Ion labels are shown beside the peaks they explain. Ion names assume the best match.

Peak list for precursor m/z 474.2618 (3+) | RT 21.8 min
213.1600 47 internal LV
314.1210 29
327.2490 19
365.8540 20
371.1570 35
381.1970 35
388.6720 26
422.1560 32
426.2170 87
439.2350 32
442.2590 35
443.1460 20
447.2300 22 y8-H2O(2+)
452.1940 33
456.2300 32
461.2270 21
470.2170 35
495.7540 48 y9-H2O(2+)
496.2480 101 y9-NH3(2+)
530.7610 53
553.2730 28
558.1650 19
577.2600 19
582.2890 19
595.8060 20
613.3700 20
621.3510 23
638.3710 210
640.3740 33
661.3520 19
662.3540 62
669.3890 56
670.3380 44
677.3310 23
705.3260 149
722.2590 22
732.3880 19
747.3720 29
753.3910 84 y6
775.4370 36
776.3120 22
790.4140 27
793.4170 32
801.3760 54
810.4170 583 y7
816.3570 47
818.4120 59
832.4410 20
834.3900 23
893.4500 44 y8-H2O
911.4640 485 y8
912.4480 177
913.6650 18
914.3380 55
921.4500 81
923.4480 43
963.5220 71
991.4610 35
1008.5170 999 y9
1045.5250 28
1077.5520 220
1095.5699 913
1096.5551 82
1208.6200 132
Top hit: SLLVPTGPM[Oxidation]KYAK, good, 85%
Chemical formula: C65H109N15O18S
Theoretical neutral mass: 1419.7796 Da
Mass error: -11.2 ppm
Protein: ubiquitinyl hydrolase 1 (PDIGIT_LOCUS15785, A0A9W4XVM9)
Taxon: Periconia digitata
Measured neutral mass: 1419.764 Da
Order not shown by the fragments: S1-V4, P8-K13

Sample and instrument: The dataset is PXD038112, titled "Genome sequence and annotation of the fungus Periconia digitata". The material is from Periconia digitata. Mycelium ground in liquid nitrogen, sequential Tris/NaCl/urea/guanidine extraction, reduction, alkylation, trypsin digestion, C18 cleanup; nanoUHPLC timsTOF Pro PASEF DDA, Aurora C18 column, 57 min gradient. Sample conditions: strain: Y3 (CNCM I-4278); material: mycelium. Proteolysis: trypsin. Acquired on timsTOF Pro.